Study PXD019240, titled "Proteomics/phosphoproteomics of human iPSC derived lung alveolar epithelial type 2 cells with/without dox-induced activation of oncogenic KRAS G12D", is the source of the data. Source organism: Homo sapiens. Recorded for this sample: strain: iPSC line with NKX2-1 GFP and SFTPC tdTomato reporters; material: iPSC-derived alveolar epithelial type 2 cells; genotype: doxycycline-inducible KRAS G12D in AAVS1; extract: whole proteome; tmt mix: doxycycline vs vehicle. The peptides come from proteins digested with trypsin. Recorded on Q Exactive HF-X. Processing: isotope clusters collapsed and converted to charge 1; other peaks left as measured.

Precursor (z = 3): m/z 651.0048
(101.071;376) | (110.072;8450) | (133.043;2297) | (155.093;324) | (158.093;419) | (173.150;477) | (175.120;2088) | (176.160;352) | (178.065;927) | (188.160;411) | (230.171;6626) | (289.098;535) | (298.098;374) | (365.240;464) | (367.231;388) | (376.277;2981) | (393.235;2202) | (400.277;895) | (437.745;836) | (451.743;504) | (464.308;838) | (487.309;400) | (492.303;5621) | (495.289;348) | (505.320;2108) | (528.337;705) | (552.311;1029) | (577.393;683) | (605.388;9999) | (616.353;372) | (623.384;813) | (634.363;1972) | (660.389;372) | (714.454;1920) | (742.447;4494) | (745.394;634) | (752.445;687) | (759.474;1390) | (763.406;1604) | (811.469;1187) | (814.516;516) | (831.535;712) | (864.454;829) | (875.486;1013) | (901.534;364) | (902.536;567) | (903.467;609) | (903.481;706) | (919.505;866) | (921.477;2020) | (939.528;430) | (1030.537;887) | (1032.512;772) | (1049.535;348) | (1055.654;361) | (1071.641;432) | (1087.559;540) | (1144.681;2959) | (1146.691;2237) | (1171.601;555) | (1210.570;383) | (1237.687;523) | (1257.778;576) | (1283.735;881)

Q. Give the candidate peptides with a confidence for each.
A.
1. [+229.1629]-YVLHC[+57.0215]QGTEEEK[+229.1629] (prob. 99%)

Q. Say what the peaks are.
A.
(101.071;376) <imm. Q> | (110.072;8450) <imm. H> | (133.043;2297) <imm. C(cam)> | (155.093;324) <?> | (158.093;419) <?> | (173.150;477) <?> | (175.120;2088) <?> | (176.160;352) <?> | (178.065;927) <?> | (188.160;411) <?> | (230.171;6626) <cleaved tag> | (289.098;535) <internal C[+57.0215]Q> | (298.098;374) <internal HC[+57.0215]> | (365.240;464) <a(1)> | (367.231;388) <?> | (376.277;2981) <y(1)> | (393.235;2202) <b(1)> | (400.277;895) <?> | (437.745;836) <?> | (451.743;504) <b(5)++> | (464.308;838) <a(2)> | (487.309;400) <y(2)-H2O> | (492.303;5621) <b(2)> | (495.289;348) <?> | (505.320;2108) <y(2)> | (528.337;705) <?> | (552.311;1029) <?> | (577.393;683) <a(3)> | (605.388;9999) <b(3)> | (616.353;372) <y(3)-H2O> | (623.384;813) <?> | (634.363;1972) <y(3)> | (660.389;372) <?> | (714.454;1920) <a(4)> | (742.447;4494) <b(4)> | (745.394;634) <y(4)-H2O> | (752.445;687) <?> | (759.474;1390) <?> | (763.406;1604) <y(4)> | (811.469;1187) <?> | (814.516;516) <?> | (831.535;712) <?> | (864.454;829) <y(5)> | (875.486;1013) <?> | (901.534;364) <?> | (902.536;567) <?> | (903.467;609) <y(6)-H2O> | (903.481;706) <?> | (919.505;866) <?> | (921.477;2020) <y(6)> | (939.528;430) <?> | (1030.537;887) <b(6)> | (1032.512;772) <y(7)-NH3> | (1049.535;348) <y(7)> | (1055.654;361) <?> | (1071.641;432) <?> | (1087.559;540) <b(7)> | (1144.681;2959) <?> | (1146.691;2237) <?> | (1171.601;555) <?> | (1210.570;383) <?> | (1237.687;523) <?> | (1257.778;576) <?> | (1283.735;881) <?>